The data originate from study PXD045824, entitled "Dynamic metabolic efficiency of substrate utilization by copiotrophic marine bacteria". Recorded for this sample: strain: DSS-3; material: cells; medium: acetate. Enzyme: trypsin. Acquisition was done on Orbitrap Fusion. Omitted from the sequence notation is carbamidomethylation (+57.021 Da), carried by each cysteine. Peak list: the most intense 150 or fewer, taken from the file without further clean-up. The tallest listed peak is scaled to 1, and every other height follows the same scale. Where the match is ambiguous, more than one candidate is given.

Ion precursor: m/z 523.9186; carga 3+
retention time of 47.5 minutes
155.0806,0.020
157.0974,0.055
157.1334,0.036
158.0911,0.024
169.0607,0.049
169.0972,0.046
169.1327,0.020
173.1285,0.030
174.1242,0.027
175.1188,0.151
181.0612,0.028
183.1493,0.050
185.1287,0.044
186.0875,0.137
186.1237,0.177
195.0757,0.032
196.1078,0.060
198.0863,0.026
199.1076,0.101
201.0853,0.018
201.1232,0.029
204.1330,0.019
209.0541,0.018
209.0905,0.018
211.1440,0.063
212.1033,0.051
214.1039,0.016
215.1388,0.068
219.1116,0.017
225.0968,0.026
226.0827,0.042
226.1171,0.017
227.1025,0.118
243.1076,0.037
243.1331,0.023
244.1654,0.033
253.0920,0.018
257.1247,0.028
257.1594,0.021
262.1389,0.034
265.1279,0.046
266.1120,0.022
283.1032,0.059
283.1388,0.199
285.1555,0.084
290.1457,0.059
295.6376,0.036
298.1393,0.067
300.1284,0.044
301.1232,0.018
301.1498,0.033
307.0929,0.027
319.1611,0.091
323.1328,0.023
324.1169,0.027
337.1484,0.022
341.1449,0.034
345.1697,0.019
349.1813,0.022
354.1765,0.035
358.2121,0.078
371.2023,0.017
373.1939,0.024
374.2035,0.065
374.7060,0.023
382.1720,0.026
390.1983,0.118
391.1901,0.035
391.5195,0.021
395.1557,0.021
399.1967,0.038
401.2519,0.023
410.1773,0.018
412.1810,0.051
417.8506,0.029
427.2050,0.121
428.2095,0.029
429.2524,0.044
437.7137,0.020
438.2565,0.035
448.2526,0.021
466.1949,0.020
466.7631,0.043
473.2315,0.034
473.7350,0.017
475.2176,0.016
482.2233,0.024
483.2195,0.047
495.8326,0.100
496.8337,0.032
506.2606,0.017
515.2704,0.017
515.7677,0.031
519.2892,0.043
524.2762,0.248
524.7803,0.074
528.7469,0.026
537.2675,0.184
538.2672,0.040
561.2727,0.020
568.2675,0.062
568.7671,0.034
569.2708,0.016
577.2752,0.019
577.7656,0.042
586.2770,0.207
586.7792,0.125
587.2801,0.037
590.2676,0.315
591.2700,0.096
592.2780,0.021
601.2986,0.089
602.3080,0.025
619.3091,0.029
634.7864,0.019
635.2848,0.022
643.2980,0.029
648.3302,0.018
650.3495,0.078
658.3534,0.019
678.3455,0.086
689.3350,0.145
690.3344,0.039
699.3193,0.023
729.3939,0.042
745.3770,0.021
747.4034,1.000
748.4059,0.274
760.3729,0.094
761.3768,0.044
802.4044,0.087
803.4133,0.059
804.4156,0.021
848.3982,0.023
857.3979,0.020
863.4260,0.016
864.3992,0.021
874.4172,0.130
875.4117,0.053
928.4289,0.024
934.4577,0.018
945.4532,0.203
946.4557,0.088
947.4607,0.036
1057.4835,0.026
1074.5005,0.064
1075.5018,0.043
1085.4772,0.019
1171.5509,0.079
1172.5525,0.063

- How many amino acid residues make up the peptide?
  Length: 14 residues.

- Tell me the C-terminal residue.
  It is arginine (R).

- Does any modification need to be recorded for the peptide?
  No modifications to list.

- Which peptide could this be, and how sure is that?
  VGQNPEANAVYHDR, secure, 99%

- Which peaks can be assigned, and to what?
  157.10	b2
158.09	y1-NH3
175.12	y1
214.10	y3^2
257.12	internal ANA
257.16	a3
285.16	b3
290.15	y2
295.64	y4^2
298.14	internal PEA
300.13	internal GQN
323.13	internal NPE-H2O
341.14	internal NPE
345.17	y5^2
371.20	a4
382.17	b4-NH3
399.20	b4
410.18	y3-NH3
412.18	internal NPEA
427.21	y3
428.21	y3+i
437.71	y7^2
473.23	y8^2
473.74	y8^2+i
483.22	internal PEANA
528.75	y9-H2O^2
577.28	y10-H2O^2
577.77	y10-NH3^2
586.28	y10^2
586.78	y10^2+i
587.28	y10^2+2i
590.27	y4
591.27	y4+i
592.28	y4+2i
634.79	y11-NH3^2
635.28	y11-NH3^2+i
643.30	y11^2
689.34	y5
690.33	y5+i
760.37	y6
761.38	y6+i
874.42	y7
928.43	y8-NH3
945.45	y8
946.46	y8+i
947.46	y8+2i
1074.50	y9
1075.50	y9+i
1171.55	y10
1172.55	y10+i
Further peaks fit a co-eluting peptide: DGKPLFAGDK [z=2] - y2 262.14, b3 301.15, y3 319.16, y4 390.20, y5 537.27, y6 650.35, b6 658.35, b7 729.39, y7 747.40